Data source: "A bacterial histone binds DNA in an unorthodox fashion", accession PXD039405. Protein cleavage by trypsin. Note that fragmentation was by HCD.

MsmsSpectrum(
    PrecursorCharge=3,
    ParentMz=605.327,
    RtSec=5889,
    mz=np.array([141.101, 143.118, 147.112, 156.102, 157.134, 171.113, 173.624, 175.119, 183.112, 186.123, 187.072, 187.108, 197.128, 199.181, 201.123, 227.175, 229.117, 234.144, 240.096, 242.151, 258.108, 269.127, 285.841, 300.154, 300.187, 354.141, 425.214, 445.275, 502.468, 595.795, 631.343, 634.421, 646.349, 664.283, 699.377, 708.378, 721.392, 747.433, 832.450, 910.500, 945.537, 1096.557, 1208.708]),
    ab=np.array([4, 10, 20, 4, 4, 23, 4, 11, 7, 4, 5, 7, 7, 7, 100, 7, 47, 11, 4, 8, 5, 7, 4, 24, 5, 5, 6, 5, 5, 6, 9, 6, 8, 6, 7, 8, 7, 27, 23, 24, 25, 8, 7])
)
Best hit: DLAVEQNVIK(cm)NNAISK (moderate, 75%); else anything else (very weak, 25%)
Observed mass: 1812.959 Da
Annotation: 143.118 = AV-CO internal; 147.112 = y1; 171.113 = AV internal; 201.123 = a2; 229.117 = b2; 234.144 = y2; 240.096 = EQ-H2O internal; 258.108 = EQ internal; 300.154 = b3; 646.349 = y6; 699.377 = y12-H2O++; 708.378 = y12++; 832.450 = y7; 945.537 = y8